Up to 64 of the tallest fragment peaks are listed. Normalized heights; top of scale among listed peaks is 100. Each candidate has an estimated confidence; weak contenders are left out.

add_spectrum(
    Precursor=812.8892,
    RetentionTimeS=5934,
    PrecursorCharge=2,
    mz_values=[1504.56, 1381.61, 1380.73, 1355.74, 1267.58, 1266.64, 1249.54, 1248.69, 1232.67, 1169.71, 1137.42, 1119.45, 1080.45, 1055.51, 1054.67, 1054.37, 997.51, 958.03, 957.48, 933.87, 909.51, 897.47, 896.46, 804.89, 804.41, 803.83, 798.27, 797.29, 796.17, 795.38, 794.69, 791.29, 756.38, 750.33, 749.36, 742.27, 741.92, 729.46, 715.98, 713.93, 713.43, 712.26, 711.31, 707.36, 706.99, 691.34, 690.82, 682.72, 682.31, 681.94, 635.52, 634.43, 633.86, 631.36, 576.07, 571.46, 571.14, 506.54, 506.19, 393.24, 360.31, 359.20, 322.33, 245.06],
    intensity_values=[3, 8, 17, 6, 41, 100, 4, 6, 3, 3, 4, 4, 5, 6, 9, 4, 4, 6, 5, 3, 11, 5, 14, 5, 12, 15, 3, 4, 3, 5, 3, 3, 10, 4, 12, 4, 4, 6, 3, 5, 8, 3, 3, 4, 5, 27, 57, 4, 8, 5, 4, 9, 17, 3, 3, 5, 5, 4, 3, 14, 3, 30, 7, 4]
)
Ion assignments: y11 = 1266.64, y12²⁺ = 690.82, y11 13C = 1267.58, b3 = 359.20, y12 = 1380.73, y11²⁺ = 633.86, p-H2O²⁺ = 803.83, y7 = 896.46, y3 = 393.24, y6 = 749.36, y9 = 1054.67, y12-H2O²⁺ or y12-NH3²⁺ = 682.31, y12 13C = 1381.61, y2 = 322.33, b7 = 729.46, y9 13C = 1055.51, y11-H2O = 1248.69, b5 = 571.46, y7 13C = 897.47, y6 13C = 750.33, y8 = 997.51, b10 = 1119.45, b2 = 245.06, b3 13C = 360.31, b7-NH3 = 712.26, b11 = 1232.67, y10 = 1169.71, y4 = 506.19, b7-H2O = 711.31
Best candidate: MINPDGTFNELAFR
Probability: 0.99
Modifications: none | Formula: C72H109N19O22S | Mass error: -4.7 ppm | Share of listed intensity explained: 68% | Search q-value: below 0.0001 | Measured neutral mass: 1623.764 Da | Residues whose order the peaks leave open: M1-I2, N9-E10, F13-R14

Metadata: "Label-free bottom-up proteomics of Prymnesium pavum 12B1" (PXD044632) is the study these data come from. Source species: Prymnesium parvum. Experimental condition: strain: 12B1; material: lyophilized cell pellet; extract: tryptic peptides (urea/SDS lysate). Digestion: trypsin. Fragment spectra were generated by CID and measured on Orbitrap Fusion. Fragment m/z values are accurate only to about 0.5.